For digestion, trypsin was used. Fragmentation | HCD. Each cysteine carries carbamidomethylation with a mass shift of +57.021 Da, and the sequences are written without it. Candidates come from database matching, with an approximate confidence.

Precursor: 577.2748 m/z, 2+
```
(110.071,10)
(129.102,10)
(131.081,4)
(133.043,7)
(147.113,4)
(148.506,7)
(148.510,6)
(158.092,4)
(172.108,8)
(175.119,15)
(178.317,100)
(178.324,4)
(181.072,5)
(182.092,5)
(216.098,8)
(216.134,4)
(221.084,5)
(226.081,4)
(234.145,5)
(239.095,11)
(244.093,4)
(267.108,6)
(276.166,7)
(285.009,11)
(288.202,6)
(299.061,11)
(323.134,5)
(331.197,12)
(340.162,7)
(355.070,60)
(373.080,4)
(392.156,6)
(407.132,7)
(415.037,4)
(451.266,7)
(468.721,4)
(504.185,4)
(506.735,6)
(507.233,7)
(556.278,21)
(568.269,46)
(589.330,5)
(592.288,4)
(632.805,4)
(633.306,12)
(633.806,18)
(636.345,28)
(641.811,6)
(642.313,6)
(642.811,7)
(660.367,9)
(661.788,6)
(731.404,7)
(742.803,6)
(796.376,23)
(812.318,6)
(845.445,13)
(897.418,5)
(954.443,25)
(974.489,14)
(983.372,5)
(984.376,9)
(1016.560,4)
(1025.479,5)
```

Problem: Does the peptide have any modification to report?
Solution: Modifications to report: none.

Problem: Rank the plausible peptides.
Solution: QAGTCGQYLR, probability 99%

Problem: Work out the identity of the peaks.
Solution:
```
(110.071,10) unassigned
(129.102,10) unassigned
(131.081,4) unassigned
(133.043,7) imm C(cam)
(147.113,4) unassigned
(148.506,7) unassigned
(148.510,6) unassigned
(158.092,4) y1-NH3
(172.108,8) a2
(175.119,15) y1
(178.317,100) unassigned
(178.324,4) unassigned
(181.072,5) unassigned
(182.092,5) b2-H2O
(216.098,8) unassigned
(216.134,4) unassigned
(221.084,5) unassigned
(226.081,4) unassigned
(234.145,5) unassigned
(239.095,11) unassigned
(244.093,4) unassigned
(267.108,6) unassigned
(276.166,7) unassigned
(285.009,11) unassigned
(288.202,6) y2
(299.061,11) unassigned
(323.134,5) unassigned
(331.197,12) unassigned
(340.162,7) b4-H2O
(355.070,60) unassigned
(373.080,4) unassigned
(392.156,6) unassigned
(407.132,7) unassigned
(415.037,4) unassigned
(451.266,7) y3
(468.721,4) y8-H2O 2+
(504.185,4) unassigned
(506.735,6) unassigned
(507.233,7) unassigned
(556.278,21) unassigned
(568.269,46) precursor-H2O 2+
(589.330,5) unassigned
(592.288,4) unassigned
(632.805,4) unassigned
(633.306,12) unassigned
(633.806,18) unassigned
(636.345,28) y5
(641.811,6) unassigned
(642.313,6) unassigned
(642.811,7) unassigned
(660.367,9) unassigned
(661.788,6) unassigned
(731.404,7) unassigned
(742.803,6) unassigned
(796.376,23) y6
(812.318,6) unassigned
(845.445,13) unassigned
(897.418,5) y7
(954.443,25) y8
(974.489,14) unassigned
(983.372,5) unassigned
(984.376,9) unassigned
(1016.560,4) unassigned
(1025.479,5) y9
```

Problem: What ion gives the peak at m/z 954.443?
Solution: m/z 954.443 is due to y8, that is, the last 8 residues (GTCGQYLR), charge 1+.